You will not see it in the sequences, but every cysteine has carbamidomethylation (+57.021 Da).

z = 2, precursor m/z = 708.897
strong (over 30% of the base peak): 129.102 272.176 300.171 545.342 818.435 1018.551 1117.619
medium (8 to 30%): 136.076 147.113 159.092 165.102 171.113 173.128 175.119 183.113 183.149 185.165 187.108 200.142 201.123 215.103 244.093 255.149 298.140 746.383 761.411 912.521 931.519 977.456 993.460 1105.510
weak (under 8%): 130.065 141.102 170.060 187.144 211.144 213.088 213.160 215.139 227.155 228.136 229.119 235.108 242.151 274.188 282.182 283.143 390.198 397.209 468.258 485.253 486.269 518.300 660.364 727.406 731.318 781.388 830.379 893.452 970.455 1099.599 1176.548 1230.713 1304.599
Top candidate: WIVSIGTDGSILR
Confidence in the match: 0.99
PTMs: none
Elemental formula: C64H105N17O19
Matched intensity: 60%
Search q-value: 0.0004
Annotation: 1117.619 y11 | 272.176 a2 | 818.435 y8 | 1018.551 y10 | 300.171 b2 | 545.342 y5 | 931.519 y9 | 175.119 y1 | 187.108 internal-VS | 159.092 W immonium | 185.165 internal-IV-CO | 201.123 internal-SI | 171.113 internal-IG | 173.128 internal-SI-CO | 761.411 y7 | 183.113 internal-SI-H2O | 468.258 b4-H2O | 213.160 internal-IV | 1230.713 y12 | 660.364 y6 | 1099.599 y11-H2O | 486.269 b4

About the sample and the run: The protease used was trypsin. Which instrument? Orbitrap Fusion Lumos.